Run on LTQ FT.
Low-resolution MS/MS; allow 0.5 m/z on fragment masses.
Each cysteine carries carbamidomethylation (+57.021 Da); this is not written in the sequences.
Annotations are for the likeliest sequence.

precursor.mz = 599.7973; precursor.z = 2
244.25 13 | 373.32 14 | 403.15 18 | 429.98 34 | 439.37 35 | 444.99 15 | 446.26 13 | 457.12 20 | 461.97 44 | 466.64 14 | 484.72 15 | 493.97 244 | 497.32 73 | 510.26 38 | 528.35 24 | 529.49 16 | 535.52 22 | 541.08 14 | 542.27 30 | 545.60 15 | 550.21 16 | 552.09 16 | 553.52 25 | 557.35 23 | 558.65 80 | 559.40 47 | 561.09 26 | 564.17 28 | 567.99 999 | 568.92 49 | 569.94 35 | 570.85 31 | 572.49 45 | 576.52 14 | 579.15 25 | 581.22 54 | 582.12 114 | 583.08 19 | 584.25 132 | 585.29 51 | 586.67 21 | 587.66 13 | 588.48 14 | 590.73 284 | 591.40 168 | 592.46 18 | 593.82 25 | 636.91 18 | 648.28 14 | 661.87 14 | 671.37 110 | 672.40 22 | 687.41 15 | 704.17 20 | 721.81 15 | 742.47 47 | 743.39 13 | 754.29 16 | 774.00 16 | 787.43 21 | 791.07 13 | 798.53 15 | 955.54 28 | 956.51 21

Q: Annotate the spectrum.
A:
y4+	497.32
y5+	584.25
y6+	671.37
y7+	742.47
y9++	493.97
b5+	528.35
b9+	955.54
b5-H2O+	510.26
p-H2O++	590.73
y5+ isotope	585.29
y6+ isotope	672.40
y7+ isotope	743.39
b9+ isotope	956.51

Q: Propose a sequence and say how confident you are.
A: (-nh3)-QTPM(ox)ASSPRPK - 95%

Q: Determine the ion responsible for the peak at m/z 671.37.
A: The peak at m/z 671.37 comes from y6+, that is, the last 6 residues (SSPRPK), charge 1+.

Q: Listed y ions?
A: y4, y5, y6, y7 and y9.